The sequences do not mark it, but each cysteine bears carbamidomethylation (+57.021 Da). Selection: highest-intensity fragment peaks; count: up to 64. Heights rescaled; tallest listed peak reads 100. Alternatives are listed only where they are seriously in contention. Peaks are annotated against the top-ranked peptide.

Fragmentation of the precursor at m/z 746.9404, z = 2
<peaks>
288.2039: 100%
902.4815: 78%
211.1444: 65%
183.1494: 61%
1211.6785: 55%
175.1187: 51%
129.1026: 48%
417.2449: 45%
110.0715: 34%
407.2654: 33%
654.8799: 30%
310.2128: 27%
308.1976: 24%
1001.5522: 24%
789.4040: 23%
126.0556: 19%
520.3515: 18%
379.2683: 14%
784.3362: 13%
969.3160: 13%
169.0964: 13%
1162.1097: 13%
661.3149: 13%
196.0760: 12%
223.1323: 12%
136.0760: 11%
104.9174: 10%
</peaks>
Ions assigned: 175.1187 is y1+; 288.2039 is y2+; 417.2449 is y3+; 661.3149 is y5+; 789.4040 is y6+; 902.4815 is y7+; 1001.5522 is y8+; 1211.6785 is y10+; 654.8799 is y11++; 169.0964 is int. AP; 183.1494 is int. PL-CO; 211.1444 is int. PL; 308.1976 is int. PPL; 310.2128 is int. PLV; 407.2654 is int. PPLV; 520.3515 is int. PPLVI
Candidate: LAPPLVIKEDEIR, very strong, 99%
Modifications: none | Formula: C68H117N17O20 | Share of listed intensity explained: 77% | Backbone bonds with an ion: 9 of 12 | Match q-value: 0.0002

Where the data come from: organism=Mus musculus. Recorded for this sample: material: heart mitochondria; extract: digitonin, BN-PAGE gel slices. The proteins had been digested by trypsin. Spectra from Q Exactive. Fragments with a clear isotope pattern were recalculated as singly charged ions.